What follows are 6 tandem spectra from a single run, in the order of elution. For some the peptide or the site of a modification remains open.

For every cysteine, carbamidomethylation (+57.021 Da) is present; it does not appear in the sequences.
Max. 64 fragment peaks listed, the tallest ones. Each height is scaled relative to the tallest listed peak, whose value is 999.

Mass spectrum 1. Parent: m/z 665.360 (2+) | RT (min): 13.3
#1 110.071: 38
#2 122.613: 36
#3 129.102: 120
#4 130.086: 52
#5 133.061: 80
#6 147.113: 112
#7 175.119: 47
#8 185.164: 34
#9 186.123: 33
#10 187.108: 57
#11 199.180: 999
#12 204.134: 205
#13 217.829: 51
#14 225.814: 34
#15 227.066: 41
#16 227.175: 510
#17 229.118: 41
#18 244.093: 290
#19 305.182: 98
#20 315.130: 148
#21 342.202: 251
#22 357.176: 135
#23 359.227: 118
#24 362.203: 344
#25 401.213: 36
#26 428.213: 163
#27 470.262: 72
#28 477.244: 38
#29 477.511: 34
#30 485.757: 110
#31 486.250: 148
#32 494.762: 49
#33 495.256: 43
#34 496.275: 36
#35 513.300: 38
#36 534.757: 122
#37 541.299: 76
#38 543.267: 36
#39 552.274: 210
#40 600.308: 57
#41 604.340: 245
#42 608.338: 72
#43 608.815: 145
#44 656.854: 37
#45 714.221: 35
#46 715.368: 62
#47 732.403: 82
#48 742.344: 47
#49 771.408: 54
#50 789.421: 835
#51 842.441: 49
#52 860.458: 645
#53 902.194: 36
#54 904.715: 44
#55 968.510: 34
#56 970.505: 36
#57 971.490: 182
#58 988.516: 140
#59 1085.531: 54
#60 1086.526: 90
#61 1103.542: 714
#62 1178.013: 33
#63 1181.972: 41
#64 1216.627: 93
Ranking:
#1 ILDQAGQK[+114.0429]GTGK, probability 99%
Molecular formula: C55H96N18O20
Calculated monoisotopic mass: 1328.7048 Da
Labelled peaks: 199.180 (a2), 789.421 (y7), 1103.542 (y10), 860.458 (y8), 227.175 (b2), 362.203 (y4), 244.093 (internal DQ), 342.202 (b3), 604.340 (y5), 552.274 (y10++), 204.134 (y2), 971.490 (y9-NH3), 428.213 (internal LDQA), 486.250 (y9-NH3++), 315.130 (internal DQA), 608.815 (y11++), 988.516 (y9), 357.176 (internal LDQ), 129.102 (y1-H2O), 147.113 (y1), 485.757 (y9-H2O++), 305.182 (y3), 1216.627 (y11), 1086.526 (y10-NH3), 732.403 (y6), 541.299 (b5), 470.262 (b4), 715.368 (y6-NH3), 600.308 (y11-NH3++), 187.108 (y2-NH3), 1085.531 (y10-H2O), 771.408 (y7-H2O), 130.086 (y1-NH3), 494.762 (y9++), 842.441 (y8-H2O), 229.118 (internal LD), 513.300 (a5), 543.267 (y10-H2O++), 401.213 (internal K[+114.0429]GT), 970.505 (y9-H2O), 968.510 (b8), 186.123 (y2-H2O)

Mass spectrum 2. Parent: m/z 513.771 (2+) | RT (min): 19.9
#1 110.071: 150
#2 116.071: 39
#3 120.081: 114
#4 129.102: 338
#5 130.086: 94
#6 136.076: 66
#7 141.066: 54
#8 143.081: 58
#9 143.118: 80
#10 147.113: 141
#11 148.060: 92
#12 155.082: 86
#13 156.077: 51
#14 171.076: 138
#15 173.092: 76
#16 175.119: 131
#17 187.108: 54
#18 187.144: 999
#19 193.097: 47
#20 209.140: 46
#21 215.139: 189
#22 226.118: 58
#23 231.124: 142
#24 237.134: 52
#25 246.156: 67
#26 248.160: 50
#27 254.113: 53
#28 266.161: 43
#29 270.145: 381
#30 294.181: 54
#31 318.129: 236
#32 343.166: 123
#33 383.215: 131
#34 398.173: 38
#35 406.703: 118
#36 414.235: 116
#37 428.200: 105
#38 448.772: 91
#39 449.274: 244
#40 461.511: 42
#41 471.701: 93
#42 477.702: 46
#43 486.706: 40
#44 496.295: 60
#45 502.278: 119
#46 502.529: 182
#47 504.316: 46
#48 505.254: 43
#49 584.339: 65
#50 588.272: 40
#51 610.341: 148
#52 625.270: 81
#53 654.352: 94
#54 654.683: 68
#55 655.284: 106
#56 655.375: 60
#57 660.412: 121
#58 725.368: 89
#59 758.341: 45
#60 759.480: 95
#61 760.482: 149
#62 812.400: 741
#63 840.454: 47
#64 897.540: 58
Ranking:
#1 TLSDNIHAR, probability 99%
Molecular formula: C42H71N15O15
Calculated monoisotopic mass: 1025.5254 Da
Labelled peaks: 187.144 (a2), 812.400 (y7), 215.139 (b2), 110.071 (imm(H)), 610.341 (y5), 175.119 (y1), 383.215 (y3), 406.703 (y7++), 725.368 (y6), 246.156 (y2), 496.295 (y4), 505.254 (prec-NH3++)

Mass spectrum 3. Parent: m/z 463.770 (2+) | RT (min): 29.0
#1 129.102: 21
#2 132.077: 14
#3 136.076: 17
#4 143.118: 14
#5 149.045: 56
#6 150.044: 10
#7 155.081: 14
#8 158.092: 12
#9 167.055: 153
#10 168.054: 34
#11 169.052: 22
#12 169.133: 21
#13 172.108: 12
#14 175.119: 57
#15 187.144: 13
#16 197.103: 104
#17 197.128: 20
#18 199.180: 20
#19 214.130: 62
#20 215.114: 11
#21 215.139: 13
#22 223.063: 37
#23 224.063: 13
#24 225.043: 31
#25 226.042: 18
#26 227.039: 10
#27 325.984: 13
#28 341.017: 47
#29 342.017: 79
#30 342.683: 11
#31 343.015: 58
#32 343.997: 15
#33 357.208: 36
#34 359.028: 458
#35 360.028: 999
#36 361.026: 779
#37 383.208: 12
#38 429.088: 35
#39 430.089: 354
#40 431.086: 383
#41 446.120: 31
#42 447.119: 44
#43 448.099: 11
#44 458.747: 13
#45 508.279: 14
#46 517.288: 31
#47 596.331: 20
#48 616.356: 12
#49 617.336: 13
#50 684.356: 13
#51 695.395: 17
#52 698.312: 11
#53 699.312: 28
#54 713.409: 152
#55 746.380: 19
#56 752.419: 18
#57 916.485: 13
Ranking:
#1 GRPVWVGR, probability 90%
Molecular formula: C42H67N15O9
Calculated monoisotopic mass: 925.5246 Da
Labelled peaks: 713.409 (y6), 197.103 (b2-NH3), 214.130 (b2), 175.119 (y1), 357.208 (y6++), 517.288 (y4), 596.331 (b5), 752.419 (b7), 695.395 (b6), 158.092 (y1-NH3), 616.356 (y5), 215.114 (y2-NH3)

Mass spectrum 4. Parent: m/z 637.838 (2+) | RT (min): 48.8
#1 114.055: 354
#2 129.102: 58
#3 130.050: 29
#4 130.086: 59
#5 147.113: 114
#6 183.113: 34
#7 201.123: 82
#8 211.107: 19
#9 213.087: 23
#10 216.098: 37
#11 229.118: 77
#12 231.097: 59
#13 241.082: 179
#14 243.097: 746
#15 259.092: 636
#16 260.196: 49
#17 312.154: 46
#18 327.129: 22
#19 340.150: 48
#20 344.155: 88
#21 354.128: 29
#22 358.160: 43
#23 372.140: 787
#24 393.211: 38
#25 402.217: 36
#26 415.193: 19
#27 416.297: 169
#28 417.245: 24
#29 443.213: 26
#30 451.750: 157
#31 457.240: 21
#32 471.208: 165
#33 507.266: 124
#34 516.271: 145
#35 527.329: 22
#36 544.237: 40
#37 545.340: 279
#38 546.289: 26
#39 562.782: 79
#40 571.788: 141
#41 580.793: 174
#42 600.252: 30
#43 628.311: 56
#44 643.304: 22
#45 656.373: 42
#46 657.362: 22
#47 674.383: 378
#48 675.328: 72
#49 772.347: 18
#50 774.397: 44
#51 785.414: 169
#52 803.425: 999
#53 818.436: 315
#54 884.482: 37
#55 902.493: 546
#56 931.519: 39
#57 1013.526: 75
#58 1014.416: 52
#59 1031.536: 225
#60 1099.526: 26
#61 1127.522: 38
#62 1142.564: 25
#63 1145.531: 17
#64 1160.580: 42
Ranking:
#1 TNQLPSLSASTR, probability 45%
#2 IDQQSAEELLK with an M+1 precursor, probability 30%
#3 something unlisted, probability 25%
Labelled peaks for the leading candidate: 818.436 (y8), 344.155 (b3), 931.519 (y9), 216.098 (b2), 327.129 (b3-NH3), 457.240 (b4)

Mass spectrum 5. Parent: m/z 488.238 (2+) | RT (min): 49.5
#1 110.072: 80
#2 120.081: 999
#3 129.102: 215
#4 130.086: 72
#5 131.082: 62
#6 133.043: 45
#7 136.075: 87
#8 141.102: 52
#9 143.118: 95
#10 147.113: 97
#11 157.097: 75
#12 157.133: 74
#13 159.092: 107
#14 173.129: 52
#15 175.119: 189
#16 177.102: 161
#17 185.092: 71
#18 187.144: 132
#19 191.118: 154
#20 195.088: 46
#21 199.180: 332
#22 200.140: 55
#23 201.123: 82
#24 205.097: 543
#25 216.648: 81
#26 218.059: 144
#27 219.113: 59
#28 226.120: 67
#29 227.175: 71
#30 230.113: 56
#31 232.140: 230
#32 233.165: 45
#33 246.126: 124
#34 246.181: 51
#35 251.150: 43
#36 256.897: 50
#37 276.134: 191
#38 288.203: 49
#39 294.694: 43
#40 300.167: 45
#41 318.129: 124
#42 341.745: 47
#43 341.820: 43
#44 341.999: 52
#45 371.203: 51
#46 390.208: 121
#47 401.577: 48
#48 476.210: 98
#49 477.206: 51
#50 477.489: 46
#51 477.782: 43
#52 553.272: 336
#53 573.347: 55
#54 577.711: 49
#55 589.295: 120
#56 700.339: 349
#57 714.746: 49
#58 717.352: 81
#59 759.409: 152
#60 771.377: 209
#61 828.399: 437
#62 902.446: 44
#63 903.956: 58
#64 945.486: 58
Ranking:
#1 FGAFYQSR, probability 99%
Molecular formula: C46H62N12O12
Calculated monoisotopic mass: 974.4610 Da
Labelled peaks: 120.081 (imm(F)), 205.097 (b2), 828.399 (y7), 700.339 (y5), 553.272 (y4), 771.377 (y6), 276.134 (b3), 175.119 (y1), 177.102 (a2), 191.118 (internal AF-CO), 390.208 (y3), 136.075 (imm(Y)), 219.113 (internal AF)

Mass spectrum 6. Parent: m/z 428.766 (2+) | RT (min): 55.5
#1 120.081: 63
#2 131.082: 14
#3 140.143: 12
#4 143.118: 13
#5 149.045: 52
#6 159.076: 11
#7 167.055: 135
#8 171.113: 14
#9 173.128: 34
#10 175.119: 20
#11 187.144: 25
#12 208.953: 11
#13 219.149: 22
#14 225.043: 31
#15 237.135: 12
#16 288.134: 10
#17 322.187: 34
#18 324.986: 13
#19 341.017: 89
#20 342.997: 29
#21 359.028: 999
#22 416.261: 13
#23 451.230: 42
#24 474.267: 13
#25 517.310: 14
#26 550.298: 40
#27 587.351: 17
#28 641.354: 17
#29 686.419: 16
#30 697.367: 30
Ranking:
#1 VAVLEIGR, probability 90%
Molecular formula: C38H69N11O11
Calculated monoisotopic mass: 855.5178 Da
Labelled peaks: 175.119 (y1), 587.351 (y5), 686.419 (y6), 171.113 (b2), 474.267 (y4), 143.118 (a2)

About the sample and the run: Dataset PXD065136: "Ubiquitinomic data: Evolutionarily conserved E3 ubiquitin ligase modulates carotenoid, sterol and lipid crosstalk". This sample is of Phaffia rhodozyma origin. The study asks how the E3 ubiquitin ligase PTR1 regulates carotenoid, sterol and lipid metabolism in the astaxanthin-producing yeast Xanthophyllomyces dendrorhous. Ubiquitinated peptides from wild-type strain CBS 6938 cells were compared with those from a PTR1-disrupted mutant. Conditions of this sample: strain: CBS 6938; material: cells; time: 12 h culture; extract: K-ε-GG ubiquitin remnant peptide enrichment. Proteins were digested with trypsin. Spectra were acquired by HCD fragmentation; the instrument was Q Exactive HF-X.